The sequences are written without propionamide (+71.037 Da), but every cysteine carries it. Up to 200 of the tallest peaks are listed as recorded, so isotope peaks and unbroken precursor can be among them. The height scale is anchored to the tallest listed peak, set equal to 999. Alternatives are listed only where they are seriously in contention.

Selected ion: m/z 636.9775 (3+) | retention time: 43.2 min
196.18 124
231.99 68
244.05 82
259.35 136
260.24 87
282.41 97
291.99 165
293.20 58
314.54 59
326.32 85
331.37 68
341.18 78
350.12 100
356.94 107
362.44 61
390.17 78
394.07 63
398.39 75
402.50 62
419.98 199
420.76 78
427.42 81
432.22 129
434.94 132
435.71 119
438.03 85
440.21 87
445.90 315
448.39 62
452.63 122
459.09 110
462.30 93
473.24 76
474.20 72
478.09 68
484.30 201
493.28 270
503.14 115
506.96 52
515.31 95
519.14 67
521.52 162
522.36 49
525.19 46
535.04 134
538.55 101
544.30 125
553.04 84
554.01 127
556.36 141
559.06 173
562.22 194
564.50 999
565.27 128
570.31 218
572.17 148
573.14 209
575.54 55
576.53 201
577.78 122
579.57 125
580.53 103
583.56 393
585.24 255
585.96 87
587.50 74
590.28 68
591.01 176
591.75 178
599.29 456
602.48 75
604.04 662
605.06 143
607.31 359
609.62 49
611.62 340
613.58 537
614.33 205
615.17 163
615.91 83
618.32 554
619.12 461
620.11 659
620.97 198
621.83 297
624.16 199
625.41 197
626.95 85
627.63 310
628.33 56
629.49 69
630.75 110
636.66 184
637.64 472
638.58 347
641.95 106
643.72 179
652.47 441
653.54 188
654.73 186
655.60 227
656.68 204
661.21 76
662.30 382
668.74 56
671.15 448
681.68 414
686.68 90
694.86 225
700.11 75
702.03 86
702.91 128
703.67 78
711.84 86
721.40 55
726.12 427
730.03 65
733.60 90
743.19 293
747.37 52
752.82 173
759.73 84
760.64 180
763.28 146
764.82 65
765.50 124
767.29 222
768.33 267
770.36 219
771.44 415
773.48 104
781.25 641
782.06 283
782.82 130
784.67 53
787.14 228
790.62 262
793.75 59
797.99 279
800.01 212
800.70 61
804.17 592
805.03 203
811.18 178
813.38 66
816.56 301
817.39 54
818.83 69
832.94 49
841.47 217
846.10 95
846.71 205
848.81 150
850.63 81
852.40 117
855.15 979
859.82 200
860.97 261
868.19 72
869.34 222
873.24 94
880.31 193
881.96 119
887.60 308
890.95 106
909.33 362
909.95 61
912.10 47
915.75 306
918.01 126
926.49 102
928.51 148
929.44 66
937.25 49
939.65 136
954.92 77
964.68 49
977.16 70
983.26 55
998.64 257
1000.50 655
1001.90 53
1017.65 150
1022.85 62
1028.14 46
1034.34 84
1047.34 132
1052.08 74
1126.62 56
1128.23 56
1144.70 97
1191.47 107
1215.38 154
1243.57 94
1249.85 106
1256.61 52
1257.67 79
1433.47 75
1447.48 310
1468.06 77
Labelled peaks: 652.47 (y6), 781.25 (y7 +E), 909.33 (y8 +K), 604.04 (y11++ +NAI), 662.30 (y12++ +D), 726.12 (y13++ +K), 790.62 (y14++ +E), 855.15 (y15++ +E), 613.58 (y16+++ +E), 459.09 (b4), 1000.50 (b9), 1257.67 (b11 +KE), 629.49 (b11++), 694.86 (b12++ +M), 881.96 (b16++), 564.50 (b10++ or y15-H2O+++), 816.56 (b15-H2O++ or b7), 653.54 (y6 13C)
Leading candidate: AEEEKDNAIKEMSSSIK, 99%
Modified residues: none
Formula: C78H133N21O32S
Calculated monoisotopic mass: 1907.9146 Da
Source protein: ATPase (CPZ25_004470, A0A4P9C583)
Observed mass: 1907.911 Da
Stretches of unproven order: N7-I9, S13-I16

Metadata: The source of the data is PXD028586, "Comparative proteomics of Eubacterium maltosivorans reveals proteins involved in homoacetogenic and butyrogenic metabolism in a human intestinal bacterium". The sample was sourced from Eubacterium maltosivorans. Digestion of the proteins employed trypsin. Acquisition: CID on LTQ Orbitrap. Fragment tolerance: 0.5 m/z.